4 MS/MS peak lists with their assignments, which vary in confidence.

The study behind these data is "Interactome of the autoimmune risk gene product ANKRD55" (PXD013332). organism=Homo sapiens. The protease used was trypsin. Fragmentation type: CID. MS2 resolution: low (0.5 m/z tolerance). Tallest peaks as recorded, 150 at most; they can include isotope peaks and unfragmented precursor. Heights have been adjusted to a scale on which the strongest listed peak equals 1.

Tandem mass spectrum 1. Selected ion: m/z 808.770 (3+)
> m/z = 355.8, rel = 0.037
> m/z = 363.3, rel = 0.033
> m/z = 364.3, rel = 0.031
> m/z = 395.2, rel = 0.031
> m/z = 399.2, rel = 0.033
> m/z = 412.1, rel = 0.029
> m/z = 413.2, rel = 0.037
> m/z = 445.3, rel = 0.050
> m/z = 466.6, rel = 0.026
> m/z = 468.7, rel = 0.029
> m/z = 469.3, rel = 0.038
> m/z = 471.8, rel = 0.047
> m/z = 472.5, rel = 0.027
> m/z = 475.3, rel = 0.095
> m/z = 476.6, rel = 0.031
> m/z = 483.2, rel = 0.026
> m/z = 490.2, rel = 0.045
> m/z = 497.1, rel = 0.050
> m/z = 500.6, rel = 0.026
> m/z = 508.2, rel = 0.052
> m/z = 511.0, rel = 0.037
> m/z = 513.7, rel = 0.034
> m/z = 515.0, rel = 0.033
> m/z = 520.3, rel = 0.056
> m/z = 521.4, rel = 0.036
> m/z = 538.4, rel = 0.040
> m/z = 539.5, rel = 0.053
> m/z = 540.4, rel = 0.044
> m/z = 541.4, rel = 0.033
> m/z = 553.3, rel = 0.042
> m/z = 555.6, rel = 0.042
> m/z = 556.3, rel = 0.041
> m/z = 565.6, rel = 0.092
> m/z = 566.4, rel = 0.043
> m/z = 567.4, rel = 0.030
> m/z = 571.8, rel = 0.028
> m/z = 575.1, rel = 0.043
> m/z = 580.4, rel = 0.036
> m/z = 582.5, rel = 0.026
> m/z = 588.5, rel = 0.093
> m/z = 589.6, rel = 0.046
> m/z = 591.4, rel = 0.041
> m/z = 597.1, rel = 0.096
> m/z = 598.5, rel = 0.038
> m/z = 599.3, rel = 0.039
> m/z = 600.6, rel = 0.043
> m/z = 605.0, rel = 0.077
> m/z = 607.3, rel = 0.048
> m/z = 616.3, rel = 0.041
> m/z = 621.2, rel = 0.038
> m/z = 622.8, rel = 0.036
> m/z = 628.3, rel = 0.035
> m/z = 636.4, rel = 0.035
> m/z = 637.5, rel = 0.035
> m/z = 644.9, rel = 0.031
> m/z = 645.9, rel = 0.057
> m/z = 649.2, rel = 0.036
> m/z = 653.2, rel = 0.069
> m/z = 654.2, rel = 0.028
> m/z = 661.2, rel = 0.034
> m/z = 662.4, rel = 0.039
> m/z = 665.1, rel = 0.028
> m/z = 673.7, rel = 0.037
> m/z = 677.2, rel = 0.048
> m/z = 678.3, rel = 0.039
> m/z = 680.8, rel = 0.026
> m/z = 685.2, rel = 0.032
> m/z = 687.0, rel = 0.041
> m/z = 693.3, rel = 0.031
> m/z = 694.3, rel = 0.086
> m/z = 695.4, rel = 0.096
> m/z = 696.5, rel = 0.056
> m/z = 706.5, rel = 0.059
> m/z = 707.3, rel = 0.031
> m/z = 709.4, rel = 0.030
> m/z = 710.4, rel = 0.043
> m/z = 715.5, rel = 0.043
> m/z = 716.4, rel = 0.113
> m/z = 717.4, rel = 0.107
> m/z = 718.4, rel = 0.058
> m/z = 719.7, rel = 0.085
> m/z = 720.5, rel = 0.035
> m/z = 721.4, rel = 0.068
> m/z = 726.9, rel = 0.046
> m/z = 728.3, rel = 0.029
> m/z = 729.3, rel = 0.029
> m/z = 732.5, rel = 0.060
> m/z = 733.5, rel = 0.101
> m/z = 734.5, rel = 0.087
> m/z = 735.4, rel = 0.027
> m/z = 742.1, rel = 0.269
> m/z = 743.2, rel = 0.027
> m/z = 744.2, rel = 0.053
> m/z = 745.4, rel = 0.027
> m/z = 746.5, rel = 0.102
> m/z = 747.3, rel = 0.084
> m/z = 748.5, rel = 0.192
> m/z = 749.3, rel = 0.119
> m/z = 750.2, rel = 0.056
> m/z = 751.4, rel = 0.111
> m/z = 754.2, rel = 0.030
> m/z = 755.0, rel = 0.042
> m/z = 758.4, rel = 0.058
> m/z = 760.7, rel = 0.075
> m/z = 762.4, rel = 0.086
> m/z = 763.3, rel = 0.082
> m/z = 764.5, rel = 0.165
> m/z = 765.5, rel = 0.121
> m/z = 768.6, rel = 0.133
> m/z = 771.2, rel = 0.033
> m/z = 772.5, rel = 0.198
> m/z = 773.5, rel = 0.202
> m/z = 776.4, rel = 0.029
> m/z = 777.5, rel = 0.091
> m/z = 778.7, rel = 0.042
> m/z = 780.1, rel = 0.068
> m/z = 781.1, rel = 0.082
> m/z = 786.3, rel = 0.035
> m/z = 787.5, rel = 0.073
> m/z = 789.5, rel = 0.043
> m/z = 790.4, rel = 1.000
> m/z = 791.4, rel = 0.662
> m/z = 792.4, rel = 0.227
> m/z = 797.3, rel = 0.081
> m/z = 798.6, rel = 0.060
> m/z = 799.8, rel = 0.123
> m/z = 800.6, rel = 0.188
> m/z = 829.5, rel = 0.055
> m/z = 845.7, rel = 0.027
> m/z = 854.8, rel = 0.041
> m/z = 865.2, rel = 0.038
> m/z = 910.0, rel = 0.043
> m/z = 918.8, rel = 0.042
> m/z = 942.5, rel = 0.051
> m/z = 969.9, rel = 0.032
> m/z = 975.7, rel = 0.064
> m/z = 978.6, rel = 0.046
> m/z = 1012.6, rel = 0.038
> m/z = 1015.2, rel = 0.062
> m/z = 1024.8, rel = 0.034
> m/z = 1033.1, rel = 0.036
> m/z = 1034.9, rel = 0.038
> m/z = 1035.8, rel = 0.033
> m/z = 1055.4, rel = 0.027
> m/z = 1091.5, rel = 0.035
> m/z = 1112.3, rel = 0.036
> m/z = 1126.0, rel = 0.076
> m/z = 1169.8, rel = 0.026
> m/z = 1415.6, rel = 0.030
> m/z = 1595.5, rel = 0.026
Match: NQILNLTTD[Carbamidomethyl]NANILLQIDNAR (very weak, 30%)
Fragment ions:
- 469.3: b4
- 475.3: y4
- 588.5: y5
- 589.6: y5 13C
- 716.4: y6
- 742.1: b13 2+
- 797.3: b7
- 829.5: y7
- 942.5: y8
- 1169.8: y10

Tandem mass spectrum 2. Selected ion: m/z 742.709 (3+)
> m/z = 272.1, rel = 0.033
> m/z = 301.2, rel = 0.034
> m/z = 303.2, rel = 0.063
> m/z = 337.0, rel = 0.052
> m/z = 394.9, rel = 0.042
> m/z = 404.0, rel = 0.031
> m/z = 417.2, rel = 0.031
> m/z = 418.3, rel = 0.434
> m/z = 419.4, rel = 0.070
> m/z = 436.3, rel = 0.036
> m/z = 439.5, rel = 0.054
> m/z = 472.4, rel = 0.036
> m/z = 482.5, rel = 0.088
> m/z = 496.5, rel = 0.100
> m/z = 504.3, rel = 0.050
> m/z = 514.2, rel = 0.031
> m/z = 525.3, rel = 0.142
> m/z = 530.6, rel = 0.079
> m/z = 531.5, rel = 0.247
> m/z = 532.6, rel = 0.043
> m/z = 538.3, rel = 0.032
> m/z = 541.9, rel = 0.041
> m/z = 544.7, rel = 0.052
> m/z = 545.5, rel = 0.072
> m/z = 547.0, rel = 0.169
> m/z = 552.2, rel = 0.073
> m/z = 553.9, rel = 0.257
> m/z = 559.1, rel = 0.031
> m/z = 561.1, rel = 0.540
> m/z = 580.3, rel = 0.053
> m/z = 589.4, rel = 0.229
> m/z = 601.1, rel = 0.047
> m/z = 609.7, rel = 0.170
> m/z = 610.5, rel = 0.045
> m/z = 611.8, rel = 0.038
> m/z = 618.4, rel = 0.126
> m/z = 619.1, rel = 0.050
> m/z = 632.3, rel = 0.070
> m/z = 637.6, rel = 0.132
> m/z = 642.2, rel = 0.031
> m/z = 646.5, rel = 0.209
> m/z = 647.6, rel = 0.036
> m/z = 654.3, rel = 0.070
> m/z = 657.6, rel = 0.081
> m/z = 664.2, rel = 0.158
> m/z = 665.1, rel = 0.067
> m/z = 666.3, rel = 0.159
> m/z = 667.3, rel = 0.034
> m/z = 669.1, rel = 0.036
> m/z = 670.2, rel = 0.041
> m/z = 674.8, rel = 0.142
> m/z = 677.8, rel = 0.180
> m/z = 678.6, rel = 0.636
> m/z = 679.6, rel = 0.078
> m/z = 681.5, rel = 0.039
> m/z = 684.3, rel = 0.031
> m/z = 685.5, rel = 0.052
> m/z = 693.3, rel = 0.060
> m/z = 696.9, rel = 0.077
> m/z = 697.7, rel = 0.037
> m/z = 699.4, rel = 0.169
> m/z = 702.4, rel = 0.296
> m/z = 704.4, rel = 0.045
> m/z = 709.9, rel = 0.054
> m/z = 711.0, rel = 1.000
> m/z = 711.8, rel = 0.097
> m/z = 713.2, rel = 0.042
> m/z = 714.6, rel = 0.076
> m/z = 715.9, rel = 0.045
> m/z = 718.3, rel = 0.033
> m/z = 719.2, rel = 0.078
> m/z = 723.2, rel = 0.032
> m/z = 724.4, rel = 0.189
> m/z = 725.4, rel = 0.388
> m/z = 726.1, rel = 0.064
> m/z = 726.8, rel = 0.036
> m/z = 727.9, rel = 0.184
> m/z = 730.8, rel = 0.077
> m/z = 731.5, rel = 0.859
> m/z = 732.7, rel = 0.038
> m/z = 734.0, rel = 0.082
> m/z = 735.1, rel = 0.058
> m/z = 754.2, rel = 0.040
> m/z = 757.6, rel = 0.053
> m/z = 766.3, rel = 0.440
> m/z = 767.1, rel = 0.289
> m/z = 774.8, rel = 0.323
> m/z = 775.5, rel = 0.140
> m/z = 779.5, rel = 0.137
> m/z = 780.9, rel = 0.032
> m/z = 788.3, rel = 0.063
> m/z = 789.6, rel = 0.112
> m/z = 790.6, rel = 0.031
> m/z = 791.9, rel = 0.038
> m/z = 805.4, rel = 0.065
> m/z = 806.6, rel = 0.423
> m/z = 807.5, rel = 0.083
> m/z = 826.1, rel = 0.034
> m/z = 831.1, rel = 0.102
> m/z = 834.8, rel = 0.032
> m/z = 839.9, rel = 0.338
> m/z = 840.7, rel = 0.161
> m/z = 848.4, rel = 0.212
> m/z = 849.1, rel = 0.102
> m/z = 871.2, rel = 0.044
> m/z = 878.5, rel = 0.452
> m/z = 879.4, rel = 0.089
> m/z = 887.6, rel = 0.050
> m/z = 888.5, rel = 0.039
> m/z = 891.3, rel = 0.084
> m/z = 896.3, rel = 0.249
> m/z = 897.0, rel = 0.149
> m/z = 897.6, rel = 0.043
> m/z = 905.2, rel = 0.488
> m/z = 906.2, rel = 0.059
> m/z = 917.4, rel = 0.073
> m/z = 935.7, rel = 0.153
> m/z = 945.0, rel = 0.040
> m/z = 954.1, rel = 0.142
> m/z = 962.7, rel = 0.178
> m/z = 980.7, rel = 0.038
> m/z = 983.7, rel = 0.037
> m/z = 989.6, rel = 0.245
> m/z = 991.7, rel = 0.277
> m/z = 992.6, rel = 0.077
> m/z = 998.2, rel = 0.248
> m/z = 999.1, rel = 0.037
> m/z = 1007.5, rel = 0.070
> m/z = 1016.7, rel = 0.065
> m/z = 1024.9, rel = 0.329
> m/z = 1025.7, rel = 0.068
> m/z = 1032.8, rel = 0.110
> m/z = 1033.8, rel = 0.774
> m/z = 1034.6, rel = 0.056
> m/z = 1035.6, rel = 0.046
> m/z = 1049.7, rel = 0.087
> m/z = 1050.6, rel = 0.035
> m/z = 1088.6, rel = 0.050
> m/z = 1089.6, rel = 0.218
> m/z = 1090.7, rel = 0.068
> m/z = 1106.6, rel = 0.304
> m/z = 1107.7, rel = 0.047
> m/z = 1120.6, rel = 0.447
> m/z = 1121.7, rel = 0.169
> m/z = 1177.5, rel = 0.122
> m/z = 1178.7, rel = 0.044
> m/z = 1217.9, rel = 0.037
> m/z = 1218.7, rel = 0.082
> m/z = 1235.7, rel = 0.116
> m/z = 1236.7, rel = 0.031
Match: no reliable match

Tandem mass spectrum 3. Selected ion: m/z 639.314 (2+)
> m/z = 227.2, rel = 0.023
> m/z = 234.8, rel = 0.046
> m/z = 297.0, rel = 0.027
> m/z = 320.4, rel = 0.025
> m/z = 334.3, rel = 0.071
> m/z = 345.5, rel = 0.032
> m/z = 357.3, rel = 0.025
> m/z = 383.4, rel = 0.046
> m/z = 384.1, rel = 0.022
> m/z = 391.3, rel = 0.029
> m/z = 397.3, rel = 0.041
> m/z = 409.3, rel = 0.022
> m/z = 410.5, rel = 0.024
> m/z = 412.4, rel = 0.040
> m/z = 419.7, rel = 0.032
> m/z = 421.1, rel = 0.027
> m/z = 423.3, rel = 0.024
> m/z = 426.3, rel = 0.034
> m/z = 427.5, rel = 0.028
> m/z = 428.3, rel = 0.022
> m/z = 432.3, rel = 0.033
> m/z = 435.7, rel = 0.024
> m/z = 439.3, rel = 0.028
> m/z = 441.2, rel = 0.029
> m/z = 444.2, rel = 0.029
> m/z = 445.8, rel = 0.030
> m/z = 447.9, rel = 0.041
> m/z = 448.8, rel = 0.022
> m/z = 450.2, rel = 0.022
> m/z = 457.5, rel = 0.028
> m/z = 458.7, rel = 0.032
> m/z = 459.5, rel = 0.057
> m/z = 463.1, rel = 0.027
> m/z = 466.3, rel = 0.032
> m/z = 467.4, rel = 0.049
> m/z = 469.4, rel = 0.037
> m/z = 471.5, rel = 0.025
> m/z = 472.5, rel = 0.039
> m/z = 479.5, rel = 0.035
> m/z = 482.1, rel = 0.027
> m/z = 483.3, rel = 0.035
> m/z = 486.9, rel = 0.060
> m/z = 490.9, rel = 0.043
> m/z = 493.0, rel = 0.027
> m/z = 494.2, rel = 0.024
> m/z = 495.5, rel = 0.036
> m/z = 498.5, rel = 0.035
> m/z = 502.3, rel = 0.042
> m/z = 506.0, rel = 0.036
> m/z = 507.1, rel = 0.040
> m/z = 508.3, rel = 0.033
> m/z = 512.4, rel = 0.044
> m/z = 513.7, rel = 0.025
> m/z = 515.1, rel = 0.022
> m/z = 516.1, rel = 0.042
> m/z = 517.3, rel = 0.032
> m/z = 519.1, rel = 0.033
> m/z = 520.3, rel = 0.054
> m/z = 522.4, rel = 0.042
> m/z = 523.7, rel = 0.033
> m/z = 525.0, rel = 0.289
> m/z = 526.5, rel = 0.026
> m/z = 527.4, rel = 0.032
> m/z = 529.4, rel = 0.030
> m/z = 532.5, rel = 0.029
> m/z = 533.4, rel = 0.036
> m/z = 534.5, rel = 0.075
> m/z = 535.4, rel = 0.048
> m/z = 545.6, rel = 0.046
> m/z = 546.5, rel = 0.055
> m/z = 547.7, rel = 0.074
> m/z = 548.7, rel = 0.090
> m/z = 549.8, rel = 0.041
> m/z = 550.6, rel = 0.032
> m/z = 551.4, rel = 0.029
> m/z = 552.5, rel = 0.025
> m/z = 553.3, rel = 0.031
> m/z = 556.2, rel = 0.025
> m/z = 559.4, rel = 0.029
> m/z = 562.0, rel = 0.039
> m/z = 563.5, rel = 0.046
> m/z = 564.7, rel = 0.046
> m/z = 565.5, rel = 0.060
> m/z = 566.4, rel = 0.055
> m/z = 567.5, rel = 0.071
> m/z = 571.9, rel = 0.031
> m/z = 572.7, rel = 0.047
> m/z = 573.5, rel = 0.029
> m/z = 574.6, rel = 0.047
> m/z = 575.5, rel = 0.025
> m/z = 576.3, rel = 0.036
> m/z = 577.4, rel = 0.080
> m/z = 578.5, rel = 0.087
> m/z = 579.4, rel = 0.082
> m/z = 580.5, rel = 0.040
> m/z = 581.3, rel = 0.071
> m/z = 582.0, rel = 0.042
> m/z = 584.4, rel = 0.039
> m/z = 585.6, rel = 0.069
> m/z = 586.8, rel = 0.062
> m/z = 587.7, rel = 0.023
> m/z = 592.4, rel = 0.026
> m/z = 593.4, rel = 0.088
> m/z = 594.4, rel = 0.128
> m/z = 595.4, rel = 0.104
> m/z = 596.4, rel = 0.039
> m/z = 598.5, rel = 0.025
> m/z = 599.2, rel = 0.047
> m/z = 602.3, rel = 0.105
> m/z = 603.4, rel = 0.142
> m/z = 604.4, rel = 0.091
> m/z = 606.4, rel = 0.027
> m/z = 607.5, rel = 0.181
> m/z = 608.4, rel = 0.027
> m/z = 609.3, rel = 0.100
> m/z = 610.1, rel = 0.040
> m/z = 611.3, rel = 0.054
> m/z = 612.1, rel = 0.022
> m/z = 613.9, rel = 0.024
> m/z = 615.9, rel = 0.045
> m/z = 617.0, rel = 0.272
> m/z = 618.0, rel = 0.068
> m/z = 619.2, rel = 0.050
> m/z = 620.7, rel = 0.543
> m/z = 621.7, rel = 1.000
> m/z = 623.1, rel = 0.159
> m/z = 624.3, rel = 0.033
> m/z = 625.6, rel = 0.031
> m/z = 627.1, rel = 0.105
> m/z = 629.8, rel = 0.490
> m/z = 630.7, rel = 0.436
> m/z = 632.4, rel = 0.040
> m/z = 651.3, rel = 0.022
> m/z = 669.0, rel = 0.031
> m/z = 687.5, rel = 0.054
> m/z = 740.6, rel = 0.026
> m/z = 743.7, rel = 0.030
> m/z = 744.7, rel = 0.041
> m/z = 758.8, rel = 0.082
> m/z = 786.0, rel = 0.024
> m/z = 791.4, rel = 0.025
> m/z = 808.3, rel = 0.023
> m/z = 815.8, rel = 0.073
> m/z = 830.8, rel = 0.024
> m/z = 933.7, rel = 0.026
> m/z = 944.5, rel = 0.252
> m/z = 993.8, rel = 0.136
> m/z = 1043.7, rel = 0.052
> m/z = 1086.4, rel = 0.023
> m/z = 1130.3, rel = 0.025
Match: M[Oxidation]SVEAD[Carbamidomethyl]INGLR (very weak, 15%); alternatively M[Oxidation]SVE[Carbamidomethyl]ADINGLR (very weak, 10%)
The site of the modification is ambiguous.
Fragment ions under the best match:
- 944.5: y8

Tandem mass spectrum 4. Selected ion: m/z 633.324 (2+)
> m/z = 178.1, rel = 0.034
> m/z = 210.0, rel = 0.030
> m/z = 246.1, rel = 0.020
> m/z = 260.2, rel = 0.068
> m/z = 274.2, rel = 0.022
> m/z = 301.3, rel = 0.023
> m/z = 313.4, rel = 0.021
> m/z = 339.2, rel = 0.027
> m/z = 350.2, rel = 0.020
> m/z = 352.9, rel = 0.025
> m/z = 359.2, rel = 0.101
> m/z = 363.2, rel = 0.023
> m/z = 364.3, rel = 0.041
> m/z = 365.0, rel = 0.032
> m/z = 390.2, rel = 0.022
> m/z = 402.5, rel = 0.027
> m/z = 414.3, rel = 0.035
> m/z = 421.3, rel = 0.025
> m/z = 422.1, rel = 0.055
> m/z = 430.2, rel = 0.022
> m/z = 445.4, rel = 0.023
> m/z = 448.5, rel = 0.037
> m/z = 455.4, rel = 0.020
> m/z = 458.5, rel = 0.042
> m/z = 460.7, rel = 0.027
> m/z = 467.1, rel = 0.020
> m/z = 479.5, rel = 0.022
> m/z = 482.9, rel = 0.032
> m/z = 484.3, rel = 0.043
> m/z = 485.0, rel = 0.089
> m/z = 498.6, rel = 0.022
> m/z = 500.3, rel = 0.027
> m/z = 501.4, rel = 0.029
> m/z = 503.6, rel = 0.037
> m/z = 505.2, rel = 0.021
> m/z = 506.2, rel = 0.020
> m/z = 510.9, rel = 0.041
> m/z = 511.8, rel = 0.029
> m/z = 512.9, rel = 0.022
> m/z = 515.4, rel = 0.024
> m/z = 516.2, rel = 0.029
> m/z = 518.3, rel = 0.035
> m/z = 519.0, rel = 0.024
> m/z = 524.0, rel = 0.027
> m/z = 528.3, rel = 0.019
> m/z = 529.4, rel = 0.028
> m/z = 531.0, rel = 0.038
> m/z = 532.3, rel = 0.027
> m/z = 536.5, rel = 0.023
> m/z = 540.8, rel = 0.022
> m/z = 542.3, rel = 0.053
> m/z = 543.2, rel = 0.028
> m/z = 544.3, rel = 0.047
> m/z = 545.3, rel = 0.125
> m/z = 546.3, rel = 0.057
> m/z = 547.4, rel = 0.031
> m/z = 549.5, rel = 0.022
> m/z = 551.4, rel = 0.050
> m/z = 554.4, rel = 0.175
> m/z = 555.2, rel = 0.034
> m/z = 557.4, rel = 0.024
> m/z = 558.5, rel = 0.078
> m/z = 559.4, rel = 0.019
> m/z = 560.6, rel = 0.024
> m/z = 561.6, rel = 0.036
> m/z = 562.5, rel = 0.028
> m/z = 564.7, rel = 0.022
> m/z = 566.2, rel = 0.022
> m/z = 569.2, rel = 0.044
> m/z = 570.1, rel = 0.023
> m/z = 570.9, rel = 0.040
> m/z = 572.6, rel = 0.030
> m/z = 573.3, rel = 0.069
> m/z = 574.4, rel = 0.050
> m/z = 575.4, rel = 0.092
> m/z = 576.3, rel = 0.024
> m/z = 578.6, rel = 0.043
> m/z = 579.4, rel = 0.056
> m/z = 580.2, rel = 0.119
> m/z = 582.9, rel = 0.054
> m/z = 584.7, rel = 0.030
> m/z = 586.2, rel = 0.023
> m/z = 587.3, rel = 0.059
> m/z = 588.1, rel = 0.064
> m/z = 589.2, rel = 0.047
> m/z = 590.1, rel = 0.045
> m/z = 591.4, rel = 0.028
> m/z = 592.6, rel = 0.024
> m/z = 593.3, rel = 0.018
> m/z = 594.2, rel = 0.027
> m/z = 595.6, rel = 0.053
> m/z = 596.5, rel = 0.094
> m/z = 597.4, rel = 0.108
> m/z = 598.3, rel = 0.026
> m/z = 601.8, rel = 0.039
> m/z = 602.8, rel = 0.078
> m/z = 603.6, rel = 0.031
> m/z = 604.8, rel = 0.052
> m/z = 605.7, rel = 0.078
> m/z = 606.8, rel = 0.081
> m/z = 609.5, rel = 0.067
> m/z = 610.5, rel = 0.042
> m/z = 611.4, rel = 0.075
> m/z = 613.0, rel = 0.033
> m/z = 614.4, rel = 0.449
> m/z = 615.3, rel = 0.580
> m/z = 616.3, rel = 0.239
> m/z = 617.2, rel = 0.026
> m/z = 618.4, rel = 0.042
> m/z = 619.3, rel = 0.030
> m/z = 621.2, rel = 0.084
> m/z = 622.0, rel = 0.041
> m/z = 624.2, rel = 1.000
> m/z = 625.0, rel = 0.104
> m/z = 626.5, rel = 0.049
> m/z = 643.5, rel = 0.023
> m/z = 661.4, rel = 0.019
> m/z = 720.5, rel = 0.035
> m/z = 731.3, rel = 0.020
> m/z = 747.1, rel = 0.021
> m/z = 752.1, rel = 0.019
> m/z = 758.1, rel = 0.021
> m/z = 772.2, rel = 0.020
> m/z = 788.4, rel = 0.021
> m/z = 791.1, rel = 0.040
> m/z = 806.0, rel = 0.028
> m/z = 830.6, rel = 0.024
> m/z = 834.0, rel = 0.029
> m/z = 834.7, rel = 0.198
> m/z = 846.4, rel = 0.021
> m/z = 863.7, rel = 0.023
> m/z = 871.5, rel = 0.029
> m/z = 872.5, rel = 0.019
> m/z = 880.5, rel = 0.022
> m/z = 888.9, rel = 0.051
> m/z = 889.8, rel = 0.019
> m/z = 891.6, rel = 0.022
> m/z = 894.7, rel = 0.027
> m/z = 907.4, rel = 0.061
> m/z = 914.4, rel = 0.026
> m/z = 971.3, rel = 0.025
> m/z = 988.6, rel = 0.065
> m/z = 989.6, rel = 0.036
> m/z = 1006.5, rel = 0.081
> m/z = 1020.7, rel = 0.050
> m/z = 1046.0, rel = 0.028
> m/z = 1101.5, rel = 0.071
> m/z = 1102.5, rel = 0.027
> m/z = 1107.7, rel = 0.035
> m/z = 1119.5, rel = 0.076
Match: TGSE[Carbamidomethyl]NDFVVLK (moderate, 75%)
Fragment ions:
- 246.1: b3
- 260.2: y2
- 359.2: y3
- 545.3: y9-H2O 2+
- 554.4: y9 2+
- 624.2: precursor-H2O 2+
- 720.5: y6
- 907.4: b8
- 1006.5: b9
- 1101.5: b10-H2O
- 1119.5: b10